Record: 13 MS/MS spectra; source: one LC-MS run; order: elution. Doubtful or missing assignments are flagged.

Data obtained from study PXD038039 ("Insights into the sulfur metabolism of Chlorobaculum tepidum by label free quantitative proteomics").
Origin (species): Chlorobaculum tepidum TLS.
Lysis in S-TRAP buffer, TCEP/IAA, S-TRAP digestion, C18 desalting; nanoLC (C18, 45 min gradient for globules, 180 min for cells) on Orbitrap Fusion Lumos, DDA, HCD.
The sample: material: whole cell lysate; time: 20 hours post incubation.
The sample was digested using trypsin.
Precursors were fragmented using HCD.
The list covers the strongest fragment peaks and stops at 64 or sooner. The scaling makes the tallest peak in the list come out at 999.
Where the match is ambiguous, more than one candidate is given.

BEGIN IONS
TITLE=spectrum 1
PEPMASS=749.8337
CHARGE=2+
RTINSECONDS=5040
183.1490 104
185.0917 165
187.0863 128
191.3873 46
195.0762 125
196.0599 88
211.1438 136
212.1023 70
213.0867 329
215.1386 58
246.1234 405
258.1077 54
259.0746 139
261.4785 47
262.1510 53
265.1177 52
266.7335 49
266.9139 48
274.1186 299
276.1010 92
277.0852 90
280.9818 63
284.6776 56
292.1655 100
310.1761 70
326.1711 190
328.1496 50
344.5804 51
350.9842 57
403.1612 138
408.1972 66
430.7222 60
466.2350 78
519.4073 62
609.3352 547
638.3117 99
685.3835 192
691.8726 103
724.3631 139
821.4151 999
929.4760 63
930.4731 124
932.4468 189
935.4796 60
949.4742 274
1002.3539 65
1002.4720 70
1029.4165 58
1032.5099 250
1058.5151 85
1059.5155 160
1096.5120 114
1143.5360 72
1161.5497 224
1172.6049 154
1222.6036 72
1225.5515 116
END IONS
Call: SWEM[Oxidation]QPDGTYIR
Match confidence: almost certain, 99%
Elemental formula: C65H95N17O22S; Protein: Polyphosphate kinase 2 (ppk2, O68984); Position in protein: 671-682; Taxon: Chlorobaculum tepidum
Peaks accounted for: 185.0917 PD-CO internal, 213.0867 PD internal, 246.1234 a2, 259.0746 EM[Oxidation]-H2O internal, 265.1177 TY internal, 274.1186 b2, 276.1010 M[Oxidation]Q internal, 277.0852 EM[Oxidation] internal, 403.1612 b3, 466.2350 y8-H2O^2, 609.3352 y5, 724.3631 y6, 821.4151 y7, 932.4468 y8-NH3, 949.4742 y8, 1032.5099 y9-CH4SO, 1096.5120 y9, 1161.5497 y10-CH4SO, 1225.5515 y10

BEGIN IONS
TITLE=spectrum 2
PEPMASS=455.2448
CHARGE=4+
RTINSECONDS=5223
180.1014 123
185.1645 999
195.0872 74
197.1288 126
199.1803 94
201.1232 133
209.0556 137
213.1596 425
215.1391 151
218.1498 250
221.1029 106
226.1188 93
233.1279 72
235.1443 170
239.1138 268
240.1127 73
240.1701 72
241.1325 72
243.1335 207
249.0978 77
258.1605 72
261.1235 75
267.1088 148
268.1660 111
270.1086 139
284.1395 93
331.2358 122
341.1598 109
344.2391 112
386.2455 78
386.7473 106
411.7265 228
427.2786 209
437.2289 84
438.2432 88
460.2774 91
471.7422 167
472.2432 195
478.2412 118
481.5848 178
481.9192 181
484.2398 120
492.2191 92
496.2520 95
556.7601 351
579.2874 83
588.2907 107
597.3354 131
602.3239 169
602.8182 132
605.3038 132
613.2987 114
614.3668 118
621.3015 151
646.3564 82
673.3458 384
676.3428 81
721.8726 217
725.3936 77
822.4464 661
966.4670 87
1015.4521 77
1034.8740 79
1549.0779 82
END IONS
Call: VIYPGLESHPQHELAK
Match confidence: almost certain, 99%
Elemental formula: C83H128N22O24; Protein: Trans-sulfuration enzyme family protein (CT0701, Q8KEI8); Position in protein: 272-287; Taxon: Chlorobaculum tepidum
Peaks accounted for: 185.1645 a2, 201.1232 y2-NH3, 213.1596 b2, 215.1391 LE-CO internal, 218.1498 y2, 226.1188 PQ internal, 233.1279 YP-CO internal, 239.1138 HE-CO internal, 243.1335 LE internal, 249.0978 HE-H2O internal, 261.1235 YP internal, 267.1088 HE internal, 268.1660 PGL internal, 331.2358 y3, 411.7265 y7^2, 460.2774 y4, 471.7422 y8-NH3^2, 472.2432 y8-NH3^2 13C, 481.5848 y13^3, 481.9192 y13^3 13C, 484.2398 PGLES internal, 492.2191 PQHE internal, 579.2874 y10-H2O^2, 588.2907 y10^2, 597.3354 y5, 605.3038 PQHEL internal, 621.3015 PGLESH internal, 673.3458 y12^2, 676.3428 PQHELA internal, 721.8726 y13^2, 725.3936 y6, 822.4464 y7

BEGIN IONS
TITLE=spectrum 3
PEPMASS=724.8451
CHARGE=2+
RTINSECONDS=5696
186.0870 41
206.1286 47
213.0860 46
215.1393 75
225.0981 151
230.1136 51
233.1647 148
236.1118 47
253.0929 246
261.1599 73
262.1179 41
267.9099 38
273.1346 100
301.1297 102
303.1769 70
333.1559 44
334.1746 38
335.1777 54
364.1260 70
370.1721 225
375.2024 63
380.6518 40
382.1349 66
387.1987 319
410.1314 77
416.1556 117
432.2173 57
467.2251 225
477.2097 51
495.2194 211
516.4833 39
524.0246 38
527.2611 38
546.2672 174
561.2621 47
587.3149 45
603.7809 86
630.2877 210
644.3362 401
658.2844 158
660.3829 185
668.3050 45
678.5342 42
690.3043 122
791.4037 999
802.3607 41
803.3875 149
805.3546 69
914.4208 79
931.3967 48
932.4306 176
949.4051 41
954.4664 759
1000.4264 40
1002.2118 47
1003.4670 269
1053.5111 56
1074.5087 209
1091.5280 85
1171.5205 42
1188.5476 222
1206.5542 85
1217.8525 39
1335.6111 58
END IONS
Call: KNDPGGSLSMSMPK
Match confidence: about even, 60%
Close rivals: something else - about even, 40%
Peaks accounted for: 495.2194 b5-NH3, 546.2672 y11^2, 603.7809 y12^2, 1091.5280 y11, 1188.5476 y12-H2O, 1206.5542 y12
Likely co-fragmented peptide: LFNAAEIEEEQR/2 at m/z 724.85, with 261.1599 b2, 303.1769 y2, 375.2024 b3, 561.2621 y4, 690.3043 y5, 803.3875 y6, 932.4306 y7, 1003.4670 y8, 1074.5087 y9

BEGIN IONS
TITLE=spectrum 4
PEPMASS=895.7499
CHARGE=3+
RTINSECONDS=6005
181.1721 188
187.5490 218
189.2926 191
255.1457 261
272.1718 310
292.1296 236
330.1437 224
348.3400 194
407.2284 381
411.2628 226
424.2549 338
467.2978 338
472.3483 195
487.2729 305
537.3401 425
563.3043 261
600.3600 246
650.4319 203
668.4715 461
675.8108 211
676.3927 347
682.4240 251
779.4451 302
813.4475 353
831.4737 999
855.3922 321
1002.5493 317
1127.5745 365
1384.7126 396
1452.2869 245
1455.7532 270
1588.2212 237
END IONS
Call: SGFSGSGSFNGTGSASGIENAHLETSVK
Match confidence: highly likely, 90%
Elemental formula: C112H173N33O44; Protein: Translocation and assembly module TamB C-terminal domain-containing protein (CT0208, Q8KFW2); Position in protein: 432-459; Taxon: Chlorobaculum tepidum
Peaks accounted for: 292.1296 b3, 330.1437 NGTG internal, 407.2284 y7^2, 563.3043 y5, 676.3927 y6, 813.4475 y7, 1127.5745 y10, 1384.7126 y13, 1455.7532 y14

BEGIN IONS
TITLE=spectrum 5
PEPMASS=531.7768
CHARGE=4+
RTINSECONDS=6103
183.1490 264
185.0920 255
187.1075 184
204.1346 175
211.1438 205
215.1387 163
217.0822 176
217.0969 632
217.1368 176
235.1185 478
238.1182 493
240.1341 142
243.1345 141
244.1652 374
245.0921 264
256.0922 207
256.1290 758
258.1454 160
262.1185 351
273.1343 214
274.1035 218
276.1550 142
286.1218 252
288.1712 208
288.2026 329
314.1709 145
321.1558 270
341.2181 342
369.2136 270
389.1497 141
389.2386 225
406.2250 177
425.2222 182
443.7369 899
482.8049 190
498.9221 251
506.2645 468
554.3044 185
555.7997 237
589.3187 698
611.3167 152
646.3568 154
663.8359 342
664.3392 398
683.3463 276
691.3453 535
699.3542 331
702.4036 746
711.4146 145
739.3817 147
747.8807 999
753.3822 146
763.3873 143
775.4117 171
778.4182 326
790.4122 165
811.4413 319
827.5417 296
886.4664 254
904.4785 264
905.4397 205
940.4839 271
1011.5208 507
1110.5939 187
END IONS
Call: FNPSAIPASEVAEKEHELR
Match confidence: highly likely, 90%
Elemental formula: C93H146N26O31; Protein: succinate dehydrogenase (CT2042, Q8KAV9); Position in protein: 408-426; Taxon: Chlorobaculum tepidum
Peaks accounted for: 238.1182 PSA-H2O internal, 245.0921 b2-NH3, 256.1290 PSA internal, 262.1185 b2, 288.2026 y2, 369.2136 PSAI internal, 406.2250 y6^2, 498.9221 y13^3, 506.2645 y8^2, 554.3044 y4, 555.7997 y9^2, 611.3167 y10-H2O^2, 663.8359 y11^2, 664.3392 y11^2 13C, 683.3463 y5, 699.3542 y12^2, 747.8807 y13^2, 811.4413 y6, 940.4839 y7, 1011.5208 y8, 1110.5939 y9

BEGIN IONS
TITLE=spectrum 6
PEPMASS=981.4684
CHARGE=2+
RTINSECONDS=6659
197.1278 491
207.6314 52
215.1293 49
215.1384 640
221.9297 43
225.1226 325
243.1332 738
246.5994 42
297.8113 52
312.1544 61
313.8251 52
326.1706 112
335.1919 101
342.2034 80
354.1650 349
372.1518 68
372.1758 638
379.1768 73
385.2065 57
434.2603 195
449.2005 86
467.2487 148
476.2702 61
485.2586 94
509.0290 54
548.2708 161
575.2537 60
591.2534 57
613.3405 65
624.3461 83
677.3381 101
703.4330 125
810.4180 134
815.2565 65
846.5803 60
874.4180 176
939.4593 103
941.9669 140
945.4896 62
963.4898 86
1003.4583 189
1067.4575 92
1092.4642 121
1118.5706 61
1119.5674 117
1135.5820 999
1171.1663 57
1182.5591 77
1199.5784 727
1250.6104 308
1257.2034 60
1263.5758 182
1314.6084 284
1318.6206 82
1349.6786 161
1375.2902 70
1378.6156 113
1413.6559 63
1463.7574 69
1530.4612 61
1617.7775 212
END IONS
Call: EIELVDPVENM[Oxidation]GAQM[Oxidation]VR
Match confidence: almost certain, 99%
Elemental formula: C81H136N22O30S2; Protein: Chaperonin GroEL (groEL, Q8KF02); Position in protein: 59-75; Taxon: Chlorobaculum tepidum
Peaks accounted for: 215.1384 a2, 225.1226 b2-H2O, 243.1332 b2, 312.1544 VDP internal, 326.1706 PVE internal, 342.2034 ELV internal, 354.1650 b3-H2O, 372.1758 b3, 467.2487 b4-H2O, 485.2586 b4, 575.2537 y10-NH3^2, 613.3405 y6-CH4SO, 677.3381 y6, 874.4180 y8-CH4SO, 1003.4583 y9-CH4SO, 1067.4575 y9, 1199.5784 y11-CH4SO, 1263.5758 y11, 1314.6084 y12-CH4SO, 1378.6156 y12, 1413.6559 b13

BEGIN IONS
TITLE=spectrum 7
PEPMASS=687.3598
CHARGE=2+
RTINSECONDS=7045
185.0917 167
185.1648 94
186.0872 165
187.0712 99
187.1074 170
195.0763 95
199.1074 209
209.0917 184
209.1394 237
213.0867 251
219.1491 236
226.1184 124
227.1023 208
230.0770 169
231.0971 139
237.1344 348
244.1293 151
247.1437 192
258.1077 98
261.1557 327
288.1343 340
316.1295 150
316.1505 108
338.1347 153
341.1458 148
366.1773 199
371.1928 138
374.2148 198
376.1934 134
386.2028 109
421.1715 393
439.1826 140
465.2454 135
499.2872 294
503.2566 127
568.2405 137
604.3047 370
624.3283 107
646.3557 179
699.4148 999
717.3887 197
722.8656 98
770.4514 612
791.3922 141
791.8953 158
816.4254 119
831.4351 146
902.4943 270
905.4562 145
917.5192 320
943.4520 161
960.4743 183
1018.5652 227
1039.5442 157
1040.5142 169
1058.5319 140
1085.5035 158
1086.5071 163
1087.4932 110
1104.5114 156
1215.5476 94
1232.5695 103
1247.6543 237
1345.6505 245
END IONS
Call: EPETFAPLLSNR
Match confidence: almost certain, 99%
Elemental formula: C61H96N16O20; Protein: Aspartate carbamoyltransferase catalytic subunit (pyrB, Q8KBI7); Position in protein: 32-43; Taxon: Chlorobaculum tepidum
Peaks accounted for: 199.1074 a2, 209.0917 b2-H2O, 227.1023 b2, 338.1347 b3-H2O, 376.1934 y3, 439.1826 b4-H2O, 699.4148 y6, 770.4514 y7, 917.5192 y8, 1018.5652 y9
Likely co-fragmented peptide: KQEIFSTAADNQTSVEVHVLQGERPMASDNK/5 at m/z 686.74, with 261.1557 y2, 386.2028 b3, 499.2872 b4, 646.3557 b5, 1104.5114 y10, 1232.5695 y11, 1345.6505 y12

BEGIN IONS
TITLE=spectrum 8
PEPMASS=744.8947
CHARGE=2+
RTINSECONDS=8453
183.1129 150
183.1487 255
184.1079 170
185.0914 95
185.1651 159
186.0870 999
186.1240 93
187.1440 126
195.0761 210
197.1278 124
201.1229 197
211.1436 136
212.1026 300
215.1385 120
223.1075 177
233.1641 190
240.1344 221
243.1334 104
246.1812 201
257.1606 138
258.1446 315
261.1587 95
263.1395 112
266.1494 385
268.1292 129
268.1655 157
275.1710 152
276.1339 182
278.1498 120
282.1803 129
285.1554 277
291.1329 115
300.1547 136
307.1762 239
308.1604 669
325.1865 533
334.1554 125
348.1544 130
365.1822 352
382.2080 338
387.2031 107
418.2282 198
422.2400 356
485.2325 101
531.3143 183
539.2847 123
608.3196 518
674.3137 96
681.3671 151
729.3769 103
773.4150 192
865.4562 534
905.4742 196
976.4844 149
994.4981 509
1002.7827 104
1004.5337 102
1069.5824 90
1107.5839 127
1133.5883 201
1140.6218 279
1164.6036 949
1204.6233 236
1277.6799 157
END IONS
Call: NPIGIEGSIWFQK
Match confidence: almost certain, 99%
Elemental formula: C70H105N17O19; Protein: Molybdenum transport protein ModE (modE, Q8KC82); Position in protein: 6-18; Taxon: Chlorobaculum tepidum
Peaks accounted for: 183.1129 SI-H2O internal, 183.1487 PI-CO internal, 184.1079 a2, 195.0761 b2-NH3, 201.1229 SI internal, 211.1436 PI internal, 212.1026 b2, 215.1385 IE-CO internal, 243.1334 IE internal, 257.1606 y2-H2O, 258.1446 y2-NH3, 268.1655 PIG internal, 275.1710 y2, 276.1339 FQ internal, 300.1547 GIE internal, 307.1762 b3-H2O, 308.1604 b3-NH3, 325.1865 b3, 334.1554 WF internal, 365.1822 b4-NH3, 382.2080 b4, 387.2031 SIW internal, 422.2400 y3, 608.3196 y4, 865.4562 y7, 976.4844 y8-H2O, 994.4981 y8, 1107.5839 y9, 1164.6036 y10, 1277.6799 y11

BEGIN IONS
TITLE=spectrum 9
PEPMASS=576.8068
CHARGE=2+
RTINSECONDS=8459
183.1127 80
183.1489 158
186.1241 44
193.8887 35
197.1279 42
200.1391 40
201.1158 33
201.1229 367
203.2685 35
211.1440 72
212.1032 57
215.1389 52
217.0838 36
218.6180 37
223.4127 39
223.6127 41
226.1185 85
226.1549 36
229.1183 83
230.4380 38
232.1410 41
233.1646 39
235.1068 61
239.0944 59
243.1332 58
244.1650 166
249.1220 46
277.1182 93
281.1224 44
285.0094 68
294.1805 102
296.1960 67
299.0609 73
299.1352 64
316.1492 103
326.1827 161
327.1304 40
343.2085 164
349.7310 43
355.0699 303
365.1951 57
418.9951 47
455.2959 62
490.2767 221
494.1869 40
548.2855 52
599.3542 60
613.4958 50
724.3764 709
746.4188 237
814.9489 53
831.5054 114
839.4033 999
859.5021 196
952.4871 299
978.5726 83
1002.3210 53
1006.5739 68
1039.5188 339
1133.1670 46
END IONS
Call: LSIDFSFPAR
Match confidence: almost certain, 99%
Elemental formula: C54H81N13O15; Protein: Hydroxyneurosporene dehydrogenase (crtC, Q9F723); Position in protein: 125-134; Taxon: Chlorobaculum tepidum
Peaks accounted for: 183.1127 b2-H2O, 201.1229 b2, 229.1183 ID internal, 235.1068 FS internal, 296.1960 b3-H2O, 316.1492 SID internal, 326.1827 y3-NH3, 343.2085 y3, 490.2767 y4, 724.3764 y6, 839.4033 y7, 952.4871 y8, 1039.5188 y9

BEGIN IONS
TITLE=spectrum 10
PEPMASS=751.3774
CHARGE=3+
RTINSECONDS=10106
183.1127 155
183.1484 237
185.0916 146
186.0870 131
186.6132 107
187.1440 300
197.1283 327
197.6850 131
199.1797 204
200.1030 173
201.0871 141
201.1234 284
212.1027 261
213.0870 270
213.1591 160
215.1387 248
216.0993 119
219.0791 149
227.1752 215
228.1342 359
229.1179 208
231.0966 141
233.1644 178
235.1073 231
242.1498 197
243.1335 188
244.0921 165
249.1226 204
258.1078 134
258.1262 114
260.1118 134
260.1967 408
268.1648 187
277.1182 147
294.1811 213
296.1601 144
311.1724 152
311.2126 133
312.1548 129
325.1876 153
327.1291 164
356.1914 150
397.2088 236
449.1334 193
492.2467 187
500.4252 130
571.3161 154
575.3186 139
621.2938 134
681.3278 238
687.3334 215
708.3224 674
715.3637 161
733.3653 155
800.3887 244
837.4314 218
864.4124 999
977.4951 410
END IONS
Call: QALTFEQLNETLGVSMDDLK
Match confidence: highly likely, 90%
Elemental formula: C97H158N24O35S; Protein: Membrane-bound lytic murein transglycosylase, putative (CT0979, Q8KDR6); Position in protein: 343-362; Taxon: Chlorobaculum tepidum
Peaks accounted for: 200.1030 b2, 260.1967 y2, 296.1601 b3-NH3, 356.1914 QLN internal, 397.2088 b4-NH3, 449.1334 SMDD internal, 621.2938 y5, 708.3224 y6, 800.3887 b7-H2O, 864.4124 y8, 977.4951 y9

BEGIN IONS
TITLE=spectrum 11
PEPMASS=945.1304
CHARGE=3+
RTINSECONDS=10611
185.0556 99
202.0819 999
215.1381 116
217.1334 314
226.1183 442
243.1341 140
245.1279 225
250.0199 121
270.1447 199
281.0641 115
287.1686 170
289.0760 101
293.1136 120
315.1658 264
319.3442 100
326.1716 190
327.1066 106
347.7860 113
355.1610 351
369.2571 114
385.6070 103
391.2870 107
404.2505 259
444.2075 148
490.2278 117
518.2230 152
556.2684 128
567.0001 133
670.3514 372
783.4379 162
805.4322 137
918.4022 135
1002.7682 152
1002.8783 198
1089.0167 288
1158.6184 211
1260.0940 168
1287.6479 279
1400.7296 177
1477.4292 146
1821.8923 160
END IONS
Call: SNIELTPQEYEELEDFLLHESGLK
Match confidence: highly likely, 90%
Elemental formula: C126H193N29O45; Protein: YecA family protein (CT2274, Q8KA93); Position in protein: 9-32; Taxon: Chlorobaculum tepidum
Peaks accounted for: 185.0556 b2-NH3, 202.0819 b2, 215.1381 LT internal, 226.1183 PQ internal, 243.1341 IE internal, 287.1686 a3, 293.1136 EY internal, 315.1658 b3, 355.1610 PQE internal, 404.2505 y4, 444.2075 b4, 518.2230 PQEY internal, 670.3514 y6, 783.4379 y7, 1158.6184 y10, 1260.0940 y21^2, 1287.6479 y11, 1400.7296 y12, 1821.8923 y15

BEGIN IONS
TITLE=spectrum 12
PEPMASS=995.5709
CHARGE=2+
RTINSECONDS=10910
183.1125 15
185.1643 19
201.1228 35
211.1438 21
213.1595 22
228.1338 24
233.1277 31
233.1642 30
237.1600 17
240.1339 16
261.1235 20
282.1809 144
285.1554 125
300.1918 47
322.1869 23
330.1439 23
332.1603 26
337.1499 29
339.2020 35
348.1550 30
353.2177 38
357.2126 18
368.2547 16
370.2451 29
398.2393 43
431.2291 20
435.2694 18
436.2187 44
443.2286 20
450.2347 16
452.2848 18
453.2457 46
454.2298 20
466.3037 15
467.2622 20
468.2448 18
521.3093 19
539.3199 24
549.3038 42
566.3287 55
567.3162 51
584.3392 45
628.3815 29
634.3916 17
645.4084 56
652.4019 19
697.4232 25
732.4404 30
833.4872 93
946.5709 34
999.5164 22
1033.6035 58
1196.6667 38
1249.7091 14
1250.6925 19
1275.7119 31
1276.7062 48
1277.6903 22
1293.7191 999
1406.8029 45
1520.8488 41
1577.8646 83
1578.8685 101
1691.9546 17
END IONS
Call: LSVLGNIPYSITSPILFR
Match confidence: almost certain, 99%
Elemental formula: C94H152N22O25; Protein: Ribosomal RNA small subunit methyltransferase A (rsmA, Q8KE87); Position in protein: 105-122; Taxon: Chlorobaculum tepidum
Peaks accounted for: 183.1125 b2-H2O, 185.1643 VL-CO internal, 201.1228 b2, 211.1438 IP internal, 213.1595 VL internal, 228.1338 NI internal, 233.1277 PY-CO internal, 261.1235 PY internal, 282.1809 b3-H2O, 285.1554 LGN internal, 300.1918 b3, 322.1869 y2, 330.1439 PYS-H2O internal, 348.1550 PYS internal, 357.2126 SVLG internal, 398.2393 LGNI internal, 435.2694 y3, 452.2848 b5-H2O, 566.3287 b6-H2O, 567.3162 b6-NH3, 584.3392 b6, 628.3815 y5-NH3, 645.4084 y5, 697.4232 b7, 732.4404 y6, 833.4872 y7, 946.5709 y8, 1033.6035 y9, 1196.6667 y10, 1275.7119 y11-H2O, 1276.7062 y11-H2O 13C, 1293.7191 y11, 1406.8029 y12, 1520.8488 y13, 1577.8646 y14, 1578.8685 y14 13C

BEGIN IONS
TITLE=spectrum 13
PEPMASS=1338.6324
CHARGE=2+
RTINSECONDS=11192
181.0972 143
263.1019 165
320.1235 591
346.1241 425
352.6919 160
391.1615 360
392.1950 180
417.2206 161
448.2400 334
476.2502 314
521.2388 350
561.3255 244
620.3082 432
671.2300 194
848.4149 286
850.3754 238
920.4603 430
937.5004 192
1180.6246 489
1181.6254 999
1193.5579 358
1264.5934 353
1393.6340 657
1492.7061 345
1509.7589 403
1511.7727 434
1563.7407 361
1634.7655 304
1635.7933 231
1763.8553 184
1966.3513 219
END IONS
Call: FGDAISEFDANPTMPFFEVLDVSK
Match confidence: highly likely, 90%
Elemental formula: C123H178N26O39S; Protein: NADH-quinone oxidoreductase subunit C (ndhJ, Q8KEC1); Position in protein: 26-49; Taxon: Chlorobaculum tepidum
Peaks accounted for: 320.1235 b3, 391.1615 b4, 392.1950 PFF internal, 448.2400 y4, 521.2388 PFFE internal, 561.3255 y5, 620.3082 PFFEV internal, 1180.6246 y10, 1509.7589 y13